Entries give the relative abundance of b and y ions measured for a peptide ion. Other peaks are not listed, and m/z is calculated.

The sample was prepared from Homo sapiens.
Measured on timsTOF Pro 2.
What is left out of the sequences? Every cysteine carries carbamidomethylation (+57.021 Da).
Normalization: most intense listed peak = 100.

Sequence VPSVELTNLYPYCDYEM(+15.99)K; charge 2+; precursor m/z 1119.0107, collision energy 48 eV
512.271	72	b5
625.356	100	b6
953.530	76	b9
1121.428	70	y8
1284.491	56	y9
1612.666	58	y12

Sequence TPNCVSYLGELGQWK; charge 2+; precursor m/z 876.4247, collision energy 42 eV
333.192	59	y2
461.251	63	y3
473.181	56	b4
518.272	47	y4
572.250	85	b5
631.356	60	y5
659.282	39	b6
760.399	50	y6
817.420	100	y7
822.345	31	b7
930.504	35	y8
935.429	43	b8
992.451	14	b9
1121.493	44	b10
1180.600	84	y10
1279.668	35	y11
1419.657	13	b13
1439.699	36	y12
1553.742	15	y13

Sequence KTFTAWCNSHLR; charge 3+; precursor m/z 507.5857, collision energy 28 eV
288.203	16	y2
377.218	14	b3
393.687	54	y6(2+)
425.262	23	y3
448.210	27	b7(2+)
478.266	11	b4
486.727	44	y7(2+)
505.232	24	b8(2+)
512.294	42	y4
522.246	51	y8(2+)
549.303	45	b5
572.769	44	y9(2+)
617.277	18	b10(2+)
626.337	24	y5
646.304	21	y10(2+)
696.828	45	y11(2+)
735.382	19	b6
786.368	100	y6
972.447	27	y7
1009.456	23	b8
1043.484	25	y8
1096.488	9	b9
1144.532	10	y9

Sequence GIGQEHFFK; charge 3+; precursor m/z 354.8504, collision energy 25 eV
289.658	92	y4(2+)
294.181	62	y2
441.250	53	y3
446.719	100	y7(2+)
578.309	47	y4
707.351	69	y5

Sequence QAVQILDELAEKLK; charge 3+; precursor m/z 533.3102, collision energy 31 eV
130.602	7	y2(2+)
388.292	49	y3
427.230	89	b4
473.266	73	y8(2+)
517.334	61	y4
529.808	100	y9(2+)
540.314	34	b5
588.372	68	y5
701.456	18	y6
830.498	54	y7
897.468	34	b8
945.525	42	y8
1058.609	53	y9

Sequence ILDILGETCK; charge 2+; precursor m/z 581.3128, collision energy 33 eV
227.175	31	b2
307.143	28	y2
342.202	63	b3
408.191	55	y3
455.286	44	b4
537.234	31	y4
594.255	54	y5
707.339	93	y6
820.423	19	y7
935.450	100	y8
1015.513	20	b9
1048.534	16	y9

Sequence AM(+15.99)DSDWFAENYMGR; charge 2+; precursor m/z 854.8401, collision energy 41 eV
334.107	100	b3
421.139	51	b4
526.244	82	y4
536.166	36	b5
640.287	60	y5
722.245	42	b6
769.330	36	y6
840.367	63	y7
869.313	31	b7
940.351	62	b8
987.435	85	y8
1069.393	35	b9
1173.515	44	y9
1288.542	49	y10
1375.574	22	y11
1490.600	52	y12

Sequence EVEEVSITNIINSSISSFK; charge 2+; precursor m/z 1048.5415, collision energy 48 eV
229.118	26	b2
358.161	52	b3
468.245	100	y4
487.203	68	b4
581.329	37	y5
586.272	94	b5
673.304	18	b6
755.393	36	y7
786.388	60	b7
869.436	52	y8
887.436	83	b8
982.520	49	y9
1001.479	56	b9
1114.563	43	b10
1209.647	35	y11
1310.695	73	y12
1341.690	18	b12
1428.722	8	b13
1510.811	54	y14
1515.754	29	b14

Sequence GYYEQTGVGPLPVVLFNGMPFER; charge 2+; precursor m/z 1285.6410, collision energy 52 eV
384.155	50	b3
513.198	52	b4
548.283	78	y4
641.257	32	b5
736.345	36	y6
742.304	61	b6
799.326	100	b7
850.388	33	y7
898.394	89	b8
955.416	82	b9
997.456	58	y8
1110.540	75	y9
1165.552	76	b11
1209.609	94	y10
1361.674	39	b13
1405.730	10	y12
1460.742	17	b14
1672.888	43	y15

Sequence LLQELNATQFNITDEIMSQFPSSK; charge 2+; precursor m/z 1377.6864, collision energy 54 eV
418.230	81	y4
565.298	27	y5
693.357	51	y6
711.404	33	b6
780.389	100	y7
782.441	48	b7
883.488	35	b8
911.429	61	y8
1153.556	54	y10
1596.757	39	y14

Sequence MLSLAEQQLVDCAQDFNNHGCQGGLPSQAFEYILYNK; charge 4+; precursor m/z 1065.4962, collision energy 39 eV
261.156	73	y2
537.303	72	y4
580.803	66	y9(2+)
645.328	100	b6
650.387	20	y5
736.875	65	y12(2+)
793.417	84	y13(2+)
813.451	49	y6
901.445	62	b8
942.493	40	y7
1014.529	25	b9
1089.562	25	y8
1113.597	75	b10
1160.599	28	y9
1288.657	44	y10
1375.689	37	y11
1394.118	89	b25(2+)
1472.742	67	y12

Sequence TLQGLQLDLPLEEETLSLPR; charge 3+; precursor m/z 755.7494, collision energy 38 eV
272.172	42	y2
343.198	75	b3
385.256	58	y3
400.219	52	b4
472.288	37	y4
513.303	58	b5
537.277	36	y9(2+)
585.372	77	y5
641.362	48	b6
642.346	100	y11(2+)
686.420	72	y6
698.888	50	y12(2+)
754.446	35	b7
815.462	23	y7
869.473	58	b8
944.505	6	y8
982.557	75	b9
1026.055	28	y18(2+)
1073.547	10	y9
1079.609	29	b10
1186.631	31	y10
1192.694	28	b11
1283.684	19	y11
1321.736	37	b12
1624.879	4	y14

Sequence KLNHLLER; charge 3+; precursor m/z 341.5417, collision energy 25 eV
304.162	31	y2
334.198	61	y5(2+)
391.219	42	y6(2+)
417.246	78	y3
447.761	62	y7(2+)
493.288	33	b4
530.330	90	y4
667.389	100	y5
781.432	28	y6